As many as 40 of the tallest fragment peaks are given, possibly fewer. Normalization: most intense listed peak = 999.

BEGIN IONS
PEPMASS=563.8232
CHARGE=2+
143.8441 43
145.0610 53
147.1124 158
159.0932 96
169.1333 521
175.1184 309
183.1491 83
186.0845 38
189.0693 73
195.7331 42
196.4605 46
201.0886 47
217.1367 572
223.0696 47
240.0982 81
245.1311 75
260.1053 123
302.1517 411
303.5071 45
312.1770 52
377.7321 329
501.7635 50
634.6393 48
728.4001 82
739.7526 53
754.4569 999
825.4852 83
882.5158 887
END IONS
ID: LMGAPLQIQR, probability 0.90
Error: -0.9 ppm; Backbone bonds with an ion: 4 of 9; Protein's organism: Caenorhabditis elegans
Peaks accounted for: y(1) at 175.1184; y(6) at 754.4569; y(6)^2+ at 377.7321; y(7) at 825.4852; y(8) at 882.5158; b(2) at 245.1311; b(3) at 302.1517; a(2) at 217.1367; internal MG at 189.0693; internal MGA at 260.1053

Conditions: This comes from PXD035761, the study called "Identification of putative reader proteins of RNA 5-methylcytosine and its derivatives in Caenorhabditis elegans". The analysed material came from Caenorhabditis elegans. enzyme=trypsin. Instrument for these spectra: Q Exactive. Processing: isotope clusters collapsed and converted to charge 1; other peaks left as measured.